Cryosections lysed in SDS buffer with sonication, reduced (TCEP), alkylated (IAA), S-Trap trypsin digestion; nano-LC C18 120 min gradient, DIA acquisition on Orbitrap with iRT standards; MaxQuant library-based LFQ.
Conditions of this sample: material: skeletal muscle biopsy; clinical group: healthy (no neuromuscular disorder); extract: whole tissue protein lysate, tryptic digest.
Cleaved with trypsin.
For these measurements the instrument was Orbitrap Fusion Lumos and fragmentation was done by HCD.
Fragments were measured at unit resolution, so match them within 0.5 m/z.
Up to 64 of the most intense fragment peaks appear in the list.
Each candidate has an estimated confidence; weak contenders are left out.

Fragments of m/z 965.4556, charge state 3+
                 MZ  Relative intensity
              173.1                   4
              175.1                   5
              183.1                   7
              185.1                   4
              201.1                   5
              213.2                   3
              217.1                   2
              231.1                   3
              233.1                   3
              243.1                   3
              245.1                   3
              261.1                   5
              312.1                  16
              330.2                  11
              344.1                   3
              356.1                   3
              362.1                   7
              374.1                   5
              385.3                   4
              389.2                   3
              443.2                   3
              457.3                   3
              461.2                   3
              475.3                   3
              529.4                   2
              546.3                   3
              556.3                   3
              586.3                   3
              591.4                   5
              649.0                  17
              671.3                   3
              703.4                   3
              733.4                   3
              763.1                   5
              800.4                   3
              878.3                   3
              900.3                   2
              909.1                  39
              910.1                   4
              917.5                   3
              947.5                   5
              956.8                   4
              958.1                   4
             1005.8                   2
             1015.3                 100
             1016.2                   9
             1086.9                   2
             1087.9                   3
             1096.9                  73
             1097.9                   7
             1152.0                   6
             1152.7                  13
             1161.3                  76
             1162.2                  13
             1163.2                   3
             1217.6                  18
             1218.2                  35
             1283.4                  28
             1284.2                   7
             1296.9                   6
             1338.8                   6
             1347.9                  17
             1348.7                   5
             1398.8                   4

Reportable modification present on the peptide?
No, none.

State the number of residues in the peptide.
Length: 23 residues.

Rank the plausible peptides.
VTEMLEYPDYELDERYQEGIFVR
Confidence: high, 99%

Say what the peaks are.
1015.3 is y16^2, 1161.3 is y18^2, 1096.9 is y17^2, 909.1 is y14^2, 1283.4 is y20^2, 1217.6 is y19^2, 649.0 is y10^2, 1347.9 is y21^2, 312.1 is b3-H2O, 1152.7 is b18^2, 330.2 is b3, 183.1 is b2-H2O, 1296.9 is y10, 175.1 is y1, 591.4 is y5, 763.1 is y12^2, 201.1 is b2, 173.1 is a2, 461.2 is b4, 443.2 is b4-H2O, 556.3 is b5-H2O